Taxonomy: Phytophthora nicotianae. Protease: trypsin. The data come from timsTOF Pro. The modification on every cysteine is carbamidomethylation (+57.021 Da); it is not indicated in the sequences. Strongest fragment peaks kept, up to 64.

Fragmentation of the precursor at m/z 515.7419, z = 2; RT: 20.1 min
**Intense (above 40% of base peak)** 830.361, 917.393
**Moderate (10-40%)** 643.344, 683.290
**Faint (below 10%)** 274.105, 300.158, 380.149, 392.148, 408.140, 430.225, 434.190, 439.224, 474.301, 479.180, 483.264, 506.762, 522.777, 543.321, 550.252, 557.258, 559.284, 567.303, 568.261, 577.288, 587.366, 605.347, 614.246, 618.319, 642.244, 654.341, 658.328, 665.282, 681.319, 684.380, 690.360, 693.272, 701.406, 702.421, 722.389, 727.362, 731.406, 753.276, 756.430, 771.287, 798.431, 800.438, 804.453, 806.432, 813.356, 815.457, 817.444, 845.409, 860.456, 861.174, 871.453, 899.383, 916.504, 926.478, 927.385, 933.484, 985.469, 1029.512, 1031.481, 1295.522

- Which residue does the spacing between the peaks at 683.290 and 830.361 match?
  The step is 147.071; phenylalanine (F) has residue mass 147.068 and matches it.

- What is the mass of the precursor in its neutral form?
  In daltons, 1029.469, from (m/z − 1.00728) × 2.

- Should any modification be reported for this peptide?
  No, there is none to report.

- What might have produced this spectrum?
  {"LSFDEYEK": 0.99}

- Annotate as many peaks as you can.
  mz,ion
439.22,y3
568.26,y4
683.29,y5
830.36,y6
917.39,y7
550.25,y4-H2O
665.28,y5-H2O
899.38,y7-H2O
392.15,internal-FDE
408.14,internal-DEY
479.18,internal-SFDE

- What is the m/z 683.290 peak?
  The peak at m/z 683.290 is the ion y5, which here means the last 5 residues (DEYEK), charge 1+.

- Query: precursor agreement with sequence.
  The mass error is +3.6 ppm, as the calculated m/z is 515.7400.

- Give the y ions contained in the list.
  y3, y4, y5, y6 and y7.